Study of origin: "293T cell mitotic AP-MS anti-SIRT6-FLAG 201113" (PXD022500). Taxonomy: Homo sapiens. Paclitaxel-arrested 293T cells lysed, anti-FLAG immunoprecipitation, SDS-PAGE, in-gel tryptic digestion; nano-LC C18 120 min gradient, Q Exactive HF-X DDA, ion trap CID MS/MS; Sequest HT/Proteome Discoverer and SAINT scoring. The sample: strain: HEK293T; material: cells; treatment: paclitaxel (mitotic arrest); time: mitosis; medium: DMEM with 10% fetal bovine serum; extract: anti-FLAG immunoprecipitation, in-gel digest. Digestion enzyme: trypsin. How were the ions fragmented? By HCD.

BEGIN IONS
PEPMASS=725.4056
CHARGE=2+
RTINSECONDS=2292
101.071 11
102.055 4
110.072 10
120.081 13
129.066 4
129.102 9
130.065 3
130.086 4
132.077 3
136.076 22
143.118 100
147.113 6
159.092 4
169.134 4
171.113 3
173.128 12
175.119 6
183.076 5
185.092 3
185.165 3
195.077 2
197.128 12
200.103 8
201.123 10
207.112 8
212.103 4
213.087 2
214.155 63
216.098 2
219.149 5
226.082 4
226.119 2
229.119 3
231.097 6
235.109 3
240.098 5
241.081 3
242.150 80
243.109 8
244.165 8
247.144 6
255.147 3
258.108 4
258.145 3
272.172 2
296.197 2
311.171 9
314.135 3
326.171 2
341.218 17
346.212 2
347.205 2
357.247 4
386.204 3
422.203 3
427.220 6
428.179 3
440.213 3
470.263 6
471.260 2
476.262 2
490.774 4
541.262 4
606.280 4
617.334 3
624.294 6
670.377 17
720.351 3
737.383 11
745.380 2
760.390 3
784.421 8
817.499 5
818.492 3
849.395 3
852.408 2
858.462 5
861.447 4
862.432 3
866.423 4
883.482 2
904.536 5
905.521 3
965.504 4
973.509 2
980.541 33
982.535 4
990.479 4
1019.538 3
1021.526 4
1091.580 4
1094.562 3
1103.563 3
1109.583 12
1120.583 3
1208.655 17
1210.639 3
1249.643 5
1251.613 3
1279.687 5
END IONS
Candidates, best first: {"[Carbamidomethyl]-IAVEPVNPSELPK": "strong, 85%", "something else": "very weak, 15%"}
Modifications: carbamidomethylation on the N-terminus | Theoretical neutral mass: 1448.7875 Da | Precursor error: +6.3 ppm | Intensity explained: 62% | Backbone bonds with an ion: 10 of 12 | Species: Homo sapiens
Peak assignments:
| m/z | ion |
|---|---|
| 102.055 | immonium E |
| 129.102 | y1-H2O |
| 130.086 | y1-NH3 |
| 143.118 | a1 |
| 147.113 | y1 |
| 169.134 | internal PV-CO |
| 171.113 | b1 |
| 185.092 | internal PS |
| 197.128 | internal PV |
| 201.123 | internal VE-CO |
| 212.103 | internal NP |
| 214.155 | a2 |
| 229.119 | internal VE |
| 242.150 | b2 |
| 244.165 | y2 |
| 311.171 | internal PVN |
| 314.135 | internal PSE |
| 326.171 | internal VEP |
| 341.218 | b3 |
| 357.247 | y3 |
| 427.220 | internal PSEL |
| 428.179 | internal NPSE |
| 440.213 | internal EPVN |
| 470.263 | b4 |
| 490.774 | y9^2+ |
| 624.294 | internal PVNPSE |
| 670.377 | y6 |
| 784.421 | y7 |
| 883.482 | y8 |
| 980.541 | y9 |
| 1091.580 | y10-H2O |
| 1109.583 | y10 |
| 1208.655 | y11 |
| 1279.687 | y12 |